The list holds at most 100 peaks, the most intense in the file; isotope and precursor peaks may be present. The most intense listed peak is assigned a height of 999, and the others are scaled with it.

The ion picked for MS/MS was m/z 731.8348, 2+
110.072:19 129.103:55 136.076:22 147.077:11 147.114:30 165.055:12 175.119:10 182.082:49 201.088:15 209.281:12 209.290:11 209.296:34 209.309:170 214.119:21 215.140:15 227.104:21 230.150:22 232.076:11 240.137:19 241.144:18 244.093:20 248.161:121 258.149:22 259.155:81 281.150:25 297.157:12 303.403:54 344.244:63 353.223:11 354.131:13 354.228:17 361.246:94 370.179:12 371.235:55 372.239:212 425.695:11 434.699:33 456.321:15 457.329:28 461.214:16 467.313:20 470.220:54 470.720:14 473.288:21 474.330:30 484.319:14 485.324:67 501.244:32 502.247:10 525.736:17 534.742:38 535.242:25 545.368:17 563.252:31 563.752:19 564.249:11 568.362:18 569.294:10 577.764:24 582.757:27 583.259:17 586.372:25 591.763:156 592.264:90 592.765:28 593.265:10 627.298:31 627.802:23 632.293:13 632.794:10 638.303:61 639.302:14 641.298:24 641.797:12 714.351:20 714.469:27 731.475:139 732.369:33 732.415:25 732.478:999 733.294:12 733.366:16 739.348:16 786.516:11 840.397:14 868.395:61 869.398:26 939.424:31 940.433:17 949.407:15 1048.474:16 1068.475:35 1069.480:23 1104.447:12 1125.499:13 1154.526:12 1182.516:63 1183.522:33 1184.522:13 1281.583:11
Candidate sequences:
  GTRGEHTEAEGGVY	very high, 99%
Calculated mass: 1461.6484 Da
Bond coverage: 9 of 13
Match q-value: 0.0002
Source protein: Arginine kinase 1 (Argk1, P48610)
Position in protein: 310-323
Organism: Drosophila melanogaster
Peptide ends: one end was not made by the enzyme
Residues whose order the peaks leave open: G1-E5
Matched peaks:
591.763 → b12++
592.264 → b12++ M+1
1182.516 → b12
868.395 → b8
638.303 → b6
470.220 → b9++
182.082 → y1
534.742 → b10++
1068.475 → b10
434.699 → b8++
1183.522 → b12 M+1
501.244 → b5
939.424 → b9
563.252 → b11++
592.765 → b12++ M+2
582.757 → b12-H2O++
869.398 → b8 M+1
281.150 → y2
535.242 → b10++ M+1
641.298 → b13++
1069.480 → b10 M+1
136.076 → imm Y
214.119 → internal GGV
244.093 → internal EGG
110.072 → imm H
563.752 → b11++ M+1
583.259 → b12-H2O++ M+1
940.433 → b9 M+1
525.736 → b10-H2O++
461.214 → b9-H2O++
739.348 → b7
639.302 → b6 M+1
840.397 → a8
470.720 → b9++ M+1
1184.522 → b12 M+2
1125.499 → b11
632.293 → b13-H2O++
1154.526 → a12
641.797 → b13++ M+1
370.179 → b7++
1281.583 → b13
564.249 → b11++ M+2
425.695 → b8-H2O++
593.265 → b12++ M+3
502.247 → b5 M+1
632.794 → b13-H2O++ M+1

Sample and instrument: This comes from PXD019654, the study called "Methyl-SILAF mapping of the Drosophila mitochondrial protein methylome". The origin of the sample is Drosophila melanogaster. The sample was digested using trypsin. The spectra were recorded with HCD fragmentation.